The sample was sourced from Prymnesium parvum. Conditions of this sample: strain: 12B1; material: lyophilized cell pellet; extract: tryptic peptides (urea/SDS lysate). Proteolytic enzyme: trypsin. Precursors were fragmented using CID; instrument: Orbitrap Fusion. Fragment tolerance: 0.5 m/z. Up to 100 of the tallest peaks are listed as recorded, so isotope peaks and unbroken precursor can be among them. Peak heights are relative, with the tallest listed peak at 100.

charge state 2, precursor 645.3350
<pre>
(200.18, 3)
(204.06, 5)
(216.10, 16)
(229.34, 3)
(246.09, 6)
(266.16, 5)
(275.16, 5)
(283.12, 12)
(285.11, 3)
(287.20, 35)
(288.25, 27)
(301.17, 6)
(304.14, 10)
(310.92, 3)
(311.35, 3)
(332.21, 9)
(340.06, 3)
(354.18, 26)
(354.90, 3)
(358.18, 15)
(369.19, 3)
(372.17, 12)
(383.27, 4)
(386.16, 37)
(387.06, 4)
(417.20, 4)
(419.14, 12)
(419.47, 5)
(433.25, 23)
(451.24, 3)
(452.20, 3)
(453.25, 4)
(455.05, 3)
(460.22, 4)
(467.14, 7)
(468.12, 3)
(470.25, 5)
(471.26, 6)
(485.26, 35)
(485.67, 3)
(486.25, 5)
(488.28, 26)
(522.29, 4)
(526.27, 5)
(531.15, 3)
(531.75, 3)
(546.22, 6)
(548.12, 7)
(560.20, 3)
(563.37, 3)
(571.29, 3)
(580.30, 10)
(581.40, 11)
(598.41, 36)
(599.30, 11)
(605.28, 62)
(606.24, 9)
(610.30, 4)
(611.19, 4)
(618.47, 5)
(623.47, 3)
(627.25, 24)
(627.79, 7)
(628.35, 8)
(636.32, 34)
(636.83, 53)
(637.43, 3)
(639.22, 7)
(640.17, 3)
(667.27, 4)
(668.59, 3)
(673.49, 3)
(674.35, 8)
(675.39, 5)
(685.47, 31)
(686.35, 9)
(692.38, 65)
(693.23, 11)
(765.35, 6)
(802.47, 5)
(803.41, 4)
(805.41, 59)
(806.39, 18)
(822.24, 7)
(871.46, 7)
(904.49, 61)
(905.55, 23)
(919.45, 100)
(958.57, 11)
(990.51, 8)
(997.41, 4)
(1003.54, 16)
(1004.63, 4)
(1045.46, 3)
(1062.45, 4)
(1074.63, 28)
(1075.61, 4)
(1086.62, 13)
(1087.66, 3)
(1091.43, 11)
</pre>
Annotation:
204.06	y2
216.10	b2
275.16	y3
287.20	b3
332.21	y4
358.18	a4
369.19	b4-NH3
386.16	b4
387.06	b4 13C
419.14	y5
485.26	b5
580.30	b6-H2O
581.40	b6-NH3
598.41	b6
599.30	b6 13C
605.28	y7
606.24	y7 13C
636.83	p-H2O(2+)
674.35	y8-H2O
685.47	b7
686.35	b7 13C
692.38	y8
693.23	y8 13C
805.41	y9
806.39	y9 13C
871.46	b9
904.49	y10
905.55	y10 13C
958.57	b10
997.41	b11-H2O
1003.54	y11
1004.63	y11 13C
1074.63	y12
1075.61	y12 13C
1086.62	b12
1087.66	b12 13C
Sequence: SQAVVISGESGAGK [99%]
Molecular formula: C53H92N16O21 | Monoisotopic mass: 1288.6623 Da | Precursor error: -5.3 ppm | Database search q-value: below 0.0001 | Protein match: Uncharacterized protein (AB1Y20_002799, A0AB34JA02) | Residues: 114-127 | Organism: Prymnesium parvum | Observed mass: 1288.655 Da | Order taken from the database: S1-Q2, G8-E9, G13-K14